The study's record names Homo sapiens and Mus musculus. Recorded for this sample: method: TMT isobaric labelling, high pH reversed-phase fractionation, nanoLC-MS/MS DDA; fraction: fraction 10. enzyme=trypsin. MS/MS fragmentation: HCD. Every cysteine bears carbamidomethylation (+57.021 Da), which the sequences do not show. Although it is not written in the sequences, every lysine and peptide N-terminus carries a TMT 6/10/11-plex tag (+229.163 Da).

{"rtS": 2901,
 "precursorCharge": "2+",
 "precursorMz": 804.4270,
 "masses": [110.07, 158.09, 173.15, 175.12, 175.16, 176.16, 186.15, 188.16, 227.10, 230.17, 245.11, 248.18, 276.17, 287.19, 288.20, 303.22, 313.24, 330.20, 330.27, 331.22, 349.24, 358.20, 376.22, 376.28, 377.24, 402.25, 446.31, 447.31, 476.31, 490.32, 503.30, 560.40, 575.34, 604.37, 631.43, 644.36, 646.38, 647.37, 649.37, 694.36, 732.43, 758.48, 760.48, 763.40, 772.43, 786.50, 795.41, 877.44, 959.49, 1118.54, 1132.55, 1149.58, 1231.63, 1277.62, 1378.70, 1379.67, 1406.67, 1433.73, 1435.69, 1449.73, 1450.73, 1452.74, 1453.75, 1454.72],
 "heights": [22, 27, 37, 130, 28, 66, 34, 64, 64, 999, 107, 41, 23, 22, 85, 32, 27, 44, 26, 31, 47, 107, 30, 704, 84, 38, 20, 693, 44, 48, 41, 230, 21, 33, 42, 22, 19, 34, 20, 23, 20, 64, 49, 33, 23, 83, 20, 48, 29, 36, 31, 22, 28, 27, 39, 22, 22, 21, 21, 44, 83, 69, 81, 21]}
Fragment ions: 158.09 y1-NH3, 175.12 y1, 230.17 cleaved tag, 288.20 y2, 349.24 a1, 377.24 b1, 490.32 b2, 604.37 b3, 732.43 b4, 1118.54 y9, 1231.63 y10, 1433.73 b10
Shortlist: {"FINQTQTEEIR": "90%"}
Mods: only the fixed ones | Explained intensity: 30% | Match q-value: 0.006 | Protein's organism: Mus musculus | Neutral mass: 1606.839 Da